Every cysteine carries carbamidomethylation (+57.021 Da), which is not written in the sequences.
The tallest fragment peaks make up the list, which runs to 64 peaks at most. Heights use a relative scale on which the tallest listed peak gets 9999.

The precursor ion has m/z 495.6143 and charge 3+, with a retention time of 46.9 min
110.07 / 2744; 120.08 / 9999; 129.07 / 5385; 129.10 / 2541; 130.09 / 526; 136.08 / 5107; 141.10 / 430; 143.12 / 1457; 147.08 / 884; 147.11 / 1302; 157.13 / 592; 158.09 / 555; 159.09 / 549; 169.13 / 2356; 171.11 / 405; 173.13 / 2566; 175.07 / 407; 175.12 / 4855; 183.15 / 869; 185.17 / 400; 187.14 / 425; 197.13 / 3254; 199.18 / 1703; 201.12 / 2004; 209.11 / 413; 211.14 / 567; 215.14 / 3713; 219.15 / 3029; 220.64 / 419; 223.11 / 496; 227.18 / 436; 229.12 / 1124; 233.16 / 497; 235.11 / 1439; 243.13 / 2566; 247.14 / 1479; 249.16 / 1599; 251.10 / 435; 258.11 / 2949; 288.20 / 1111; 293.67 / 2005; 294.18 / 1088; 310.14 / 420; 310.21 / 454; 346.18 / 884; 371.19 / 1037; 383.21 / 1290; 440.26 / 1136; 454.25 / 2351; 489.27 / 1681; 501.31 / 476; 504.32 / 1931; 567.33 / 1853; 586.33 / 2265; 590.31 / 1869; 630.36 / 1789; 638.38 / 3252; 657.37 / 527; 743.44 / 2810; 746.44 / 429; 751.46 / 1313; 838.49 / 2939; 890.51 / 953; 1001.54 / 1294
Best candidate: GAEILYSLALAHAR (0.99)
PTMs: none
Chemical formula: C67H109N19O19
Calculated mass: 1483.8147 Da
Mass error: +4.3 ppm
Bonds covered: 11 of 13
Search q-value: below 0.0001
Stretches of unproven order: G1-A2, H12-A13
Peaks accounted for:
- 110.07: imm. H
- 129.07: b(2)
- 136.08: imm. Y
- 158.09: y(1)-NH3
- 175.12: y(1)
- 258.11: b(3)
- 371.19: b(4)
- 383.21: y(3)
- 454.25: y(4)
- 567.33: y(5)
- 638.38: y(6)
- 751.46: y(7)
- 838.49: y(8)
- 1001.54: y(9)

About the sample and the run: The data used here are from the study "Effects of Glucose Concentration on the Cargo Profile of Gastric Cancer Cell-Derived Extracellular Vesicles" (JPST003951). The sample derives from Mus musculus. Digest: trypsin. What were the spectra measured on? Q Exactive.